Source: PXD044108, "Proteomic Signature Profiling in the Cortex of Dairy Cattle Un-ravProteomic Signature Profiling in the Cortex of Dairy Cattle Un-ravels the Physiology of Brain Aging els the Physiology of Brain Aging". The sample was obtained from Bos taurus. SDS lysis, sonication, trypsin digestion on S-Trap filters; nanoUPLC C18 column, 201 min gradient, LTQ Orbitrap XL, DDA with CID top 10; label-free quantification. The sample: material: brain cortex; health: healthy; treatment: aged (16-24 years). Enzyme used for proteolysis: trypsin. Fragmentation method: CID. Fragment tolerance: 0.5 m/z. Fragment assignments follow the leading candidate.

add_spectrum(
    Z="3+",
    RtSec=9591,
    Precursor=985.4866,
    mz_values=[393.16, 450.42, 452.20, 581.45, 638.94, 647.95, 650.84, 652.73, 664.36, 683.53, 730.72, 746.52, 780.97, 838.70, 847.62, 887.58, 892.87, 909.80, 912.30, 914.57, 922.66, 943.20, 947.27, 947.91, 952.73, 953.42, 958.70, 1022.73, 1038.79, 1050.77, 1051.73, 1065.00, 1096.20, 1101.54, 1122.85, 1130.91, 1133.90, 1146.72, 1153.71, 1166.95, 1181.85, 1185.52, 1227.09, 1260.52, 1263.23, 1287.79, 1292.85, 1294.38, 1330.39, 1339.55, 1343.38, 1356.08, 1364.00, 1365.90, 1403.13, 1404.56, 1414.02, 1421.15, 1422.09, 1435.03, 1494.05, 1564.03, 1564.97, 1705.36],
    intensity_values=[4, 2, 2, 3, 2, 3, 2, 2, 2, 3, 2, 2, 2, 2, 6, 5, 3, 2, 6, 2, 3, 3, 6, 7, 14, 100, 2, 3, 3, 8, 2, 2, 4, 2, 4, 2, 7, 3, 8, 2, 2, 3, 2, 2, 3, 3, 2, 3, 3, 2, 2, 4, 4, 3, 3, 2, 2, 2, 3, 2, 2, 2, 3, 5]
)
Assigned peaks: y(3) at 450.42 | y(7) at 892.87 | y(9) at 1050.77 | y(12) at 1364.00 | y(13) at 1421.15 | y(22) 2+ at 1038.79 | y(27)-H3PO4 2+ at 1294.38 | b(6)-H3PO4 at 652.73 | b(8)-H3PO4 at 838.70 | b(9)-H3PO4 at 909.80 | b(14)-H3PO4 2+ at 647.95 | b(15)-H3PO4 at 1365.90 | b(15)-H3PO4 2+ at 683.53 | b(17)-H3PO4 at 1494.05 | b(18)-H3PO4 at 1564.97 | b(19)-H3PO4 2+ at 847.62 | b(21)-H3PO4 2+ at 947.91 | b(28)-H3PO4 2+ at 1356.08 | y(9) isotope at 1051.73
Sequence: RLS(+79.97)LEAEGAGEGAAAAGAELSALEEAFRK [fairly high, 90%]
PTMs: phosphorylation on S3; Elemental formula: C122H201N36O47P; Bond coverage: 6 of 28; Source protein: Tubulin polymerization-promoting protein (TPPP, Q27957); Organism: Bos taurus; Residues the ladder does not order: R1-E7, G8-A16, A18-L20, S21-A22, L23-A26, F27-K29